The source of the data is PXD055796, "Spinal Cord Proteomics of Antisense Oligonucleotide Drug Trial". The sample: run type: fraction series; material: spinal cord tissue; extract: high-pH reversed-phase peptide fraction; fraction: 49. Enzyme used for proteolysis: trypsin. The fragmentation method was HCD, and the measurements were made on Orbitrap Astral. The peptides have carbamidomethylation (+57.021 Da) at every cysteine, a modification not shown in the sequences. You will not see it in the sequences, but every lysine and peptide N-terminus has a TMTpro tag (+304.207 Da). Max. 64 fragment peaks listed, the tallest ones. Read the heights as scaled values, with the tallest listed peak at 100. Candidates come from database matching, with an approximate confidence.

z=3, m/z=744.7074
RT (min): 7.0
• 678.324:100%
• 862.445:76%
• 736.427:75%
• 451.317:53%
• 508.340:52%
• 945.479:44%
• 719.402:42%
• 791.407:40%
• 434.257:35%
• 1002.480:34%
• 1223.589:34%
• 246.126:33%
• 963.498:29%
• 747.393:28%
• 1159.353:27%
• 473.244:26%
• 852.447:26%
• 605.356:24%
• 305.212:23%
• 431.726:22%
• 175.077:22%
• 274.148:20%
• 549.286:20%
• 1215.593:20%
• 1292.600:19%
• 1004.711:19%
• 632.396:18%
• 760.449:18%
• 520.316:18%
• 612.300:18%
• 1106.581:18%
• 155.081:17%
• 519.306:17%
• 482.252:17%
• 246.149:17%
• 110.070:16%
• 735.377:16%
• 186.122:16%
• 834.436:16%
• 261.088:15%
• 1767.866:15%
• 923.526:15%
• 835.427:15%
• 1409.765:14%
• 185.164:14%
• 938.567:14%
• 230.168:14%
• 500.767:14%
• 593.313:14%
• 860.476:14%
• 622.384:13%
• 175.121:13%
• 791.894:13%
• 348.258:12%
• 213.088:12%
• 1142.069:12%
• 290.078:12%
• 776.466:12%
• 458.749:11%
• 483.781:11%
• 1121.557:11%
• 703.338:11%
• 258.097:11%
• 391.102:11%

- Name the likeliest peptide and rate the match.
  EDEIATMECINNGK, 99%

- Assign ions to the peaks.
  678.324 [b3]; 862.445 [b5]; 736.427 [y4]; 451.317 [y1]; 508.340 [y2]; 945.479 [b6-H2O]; 719.402 [y4-NH3]; 791.407 [b4]; 434.257 [b1]; 1223.589 [b8]; 963.498 [b6]; 605.356 [y3-NH3]; 305.212 [tag ion]; 549.286 [b2]; 261.088 [ME internal]; 622.384 [y3]; 290.078 [EC internal]; 1121.557 [y7-NH3]

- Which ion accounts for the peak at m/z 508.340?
  Ion: y2. m/z: 508.340. Corresponds to the last 2 residues (GK), charge 1+.

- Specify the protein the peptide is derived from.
  4-trimethylaminobutyraldehyde dehydrogenase (ALDH9A1, P49189), residues 88 to 101.

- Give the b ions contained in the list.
  b1, b2, b3, b4, b5, b6 and b8.

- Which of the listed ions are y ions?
  y1, y2, y3 and y4.